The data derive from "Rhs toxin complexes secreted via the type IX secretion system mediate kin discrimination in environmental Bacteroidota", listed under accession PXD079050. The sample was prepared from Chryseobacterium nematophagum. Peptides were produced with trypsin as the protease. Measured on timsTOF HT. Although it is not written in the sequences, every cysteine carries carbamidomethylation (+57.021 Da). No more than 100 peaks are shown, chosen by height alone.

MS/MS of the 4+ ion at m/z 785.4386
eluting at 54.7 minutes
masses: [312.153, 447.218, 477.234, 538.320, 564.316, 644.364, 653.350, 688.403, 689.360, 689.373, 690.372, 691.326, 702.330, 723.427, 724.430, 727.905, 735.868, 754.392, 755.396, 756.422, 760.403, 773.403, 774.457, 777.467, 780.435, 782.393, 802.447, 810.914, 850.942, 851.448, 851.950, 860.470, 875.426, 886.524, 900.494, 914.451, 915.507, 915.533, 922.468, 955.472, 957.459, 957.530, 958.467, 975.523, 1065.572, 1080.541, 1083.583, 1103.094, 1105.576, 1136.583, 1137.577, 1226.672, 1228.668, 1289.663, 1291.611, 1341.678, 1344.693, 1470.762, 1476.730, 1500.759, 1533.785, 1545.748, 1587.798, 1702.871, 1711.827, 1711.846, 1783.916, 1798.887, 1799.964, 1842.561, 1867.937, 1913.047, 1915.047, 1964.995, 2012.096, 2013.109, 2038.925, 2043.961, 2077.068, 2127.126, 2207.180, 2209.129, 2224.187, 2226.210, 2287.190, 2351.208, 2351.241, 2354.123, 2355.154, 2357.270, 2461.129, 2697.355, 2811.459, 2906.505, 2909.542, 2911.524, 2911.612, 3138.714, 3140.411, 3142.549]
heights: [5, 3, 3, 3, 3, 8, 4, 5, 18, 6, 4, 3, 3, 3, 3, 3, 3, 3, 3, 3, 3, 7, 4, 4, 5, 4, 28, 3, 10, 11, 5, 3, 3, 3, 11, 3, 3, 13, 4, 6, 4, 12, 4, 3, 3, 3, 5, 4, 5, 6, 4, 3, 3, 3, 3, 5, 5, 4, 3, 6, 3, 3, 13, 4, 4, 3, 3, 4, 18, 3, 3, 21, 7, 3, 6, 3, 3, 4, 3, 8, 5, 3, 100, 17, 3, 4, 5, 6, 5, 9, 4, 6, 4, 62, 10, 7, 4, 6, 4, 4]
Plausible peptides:
* INKGEFIIPDVLVLSNHLPKEETEYLK - 99%
Modified residues: none; Calculated mass: 3137.7013 Da; Precursor error: +7.7 ppm; Matched intensity: 46%; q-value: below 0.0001; Observed mass: 3137.725 Da; Residues the ladder does not order: I1-N2, K3-F6, N16-L18, P19-E21, T23-K27
Ions assigned:
653.350: y5
782.393: y6
1136.583: y9
1500.759: y12
1587.798: y13
850.942: y14 2+
1799.964: y15
900.494: y15 2+
1913.047: y16
2012.096: y17
2127.126: y18
2224.187: y19
2911.612: y25
689.360: b6
802.447: b7
915.533: b8
564.316: b10 2+
1226.672: b11
447.218: y7-H2O 2+
2207.180: y19-NH3
3138.714: precursor
312.153: internal PDV
851.448: y14 2+ M+1
851.950: y14 2+ M+2
1137.577: y9 M+1
2013.109: y17 M+1